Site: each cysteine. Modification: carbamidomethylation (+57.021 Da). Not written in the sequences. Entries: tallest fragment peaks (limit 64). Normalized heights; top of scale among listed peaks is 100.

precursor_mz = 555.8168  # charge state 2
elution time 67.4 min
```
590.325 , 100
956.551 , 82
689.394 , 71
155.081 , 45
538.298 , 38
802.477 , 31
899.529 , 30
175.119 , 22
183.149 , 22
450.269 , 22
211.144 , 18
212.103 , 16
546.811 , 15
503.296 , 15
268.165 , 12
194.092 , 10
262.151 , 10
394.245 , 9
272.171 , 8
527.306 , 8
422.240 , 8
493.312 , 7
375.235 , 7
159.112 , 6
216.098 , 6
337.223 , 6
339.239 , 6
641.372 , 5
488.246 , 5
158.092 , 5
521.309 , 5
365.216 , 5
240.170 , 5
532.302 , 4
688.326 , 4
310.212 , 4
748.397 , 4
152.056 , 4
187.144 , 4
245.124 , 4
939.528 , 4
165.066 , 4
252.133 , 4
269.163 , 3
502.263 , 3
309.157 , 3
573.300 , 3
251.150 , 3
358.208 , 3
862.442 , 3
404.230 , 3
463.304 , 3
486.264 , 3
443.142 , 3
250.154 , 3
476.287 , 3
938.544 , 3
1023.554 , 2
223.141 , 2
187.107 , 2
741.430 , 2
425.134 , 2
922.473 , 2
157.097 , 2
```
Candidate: GPGPLVSQLSR (secure)
Modified residues: none
Elemental formula: C48H83N15O15
Precursor mass error: -0.2 ppm
Matched intensity: 82%
Cleavages seen: 10 of 10
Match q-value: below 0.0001
Protein match: Universal stress family protein (SPO0386, Q5LXH7)
Position in protein: 121-131
Organism: Ruegeria pomeroyi
Order not shown by the fragments: none
Peak annotations:
| m/z | ion |
|---|---|
| 155.081 | b2 |
| 158.092 | y1-NH3 |
| 159.112 | int(VS-CO) |
| 175.119 | y1 |
| 183.149 | int(PL-CO) |
| 187.107 | int(VS) |
| 194.092 | b3-H2O |
| 211.144 | int(PL) |
| 212.103 | b3 |
| 216.098 | int(SQ) |
| 245.124 | y2-NH3 |
| 252.133 | int(PGP) |
| 262.151 | y2 |
| 268.165 | int(GPL) |
| 309.157 | b4 |
| 310.212 | int(PLV) |
| 358.208 | y3-NH3 |
| 365.216 | int(PGPL) |
| 375.235 | y3 |
| 394.245 | a5 |
| 404.230 | b5-H2O |
| 422.240 | b5 |
| 450.269 | y8++ |
| 486.264 | y4-NH3 |
| 493.312 | a6 |
| 503.296 | y4 |
| 521.309 | b6 |
| 527.306 | y10++ |
| 546.811 | prec-H2O++ |
| 573.300 | y5-NH3 |
| 590.325 | y5 |
| 689.394 | y6 |
| 802.477 | y7 |
| 899.529 | y8 |
| 938.544 | y9-H2O |
| 939.528 | y9-NH3 |
| 956.551 | y9 |

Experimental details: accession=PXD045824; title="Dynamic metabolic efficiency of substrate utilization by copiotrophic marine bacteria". Organisms in this study: Alteromonas macleodii and Ruegeria pomeroyi DSS-3. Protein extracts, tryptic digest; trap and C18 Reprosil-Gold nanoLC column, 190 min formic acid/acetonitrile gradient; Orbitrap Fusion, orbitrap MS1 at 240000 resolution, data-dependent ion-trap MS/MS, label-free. Experimental condition: strain: DSS-3; material: cells; medium: glucose + acetate. The protease here was trypsin. The instrument was Orbitrap Fusion.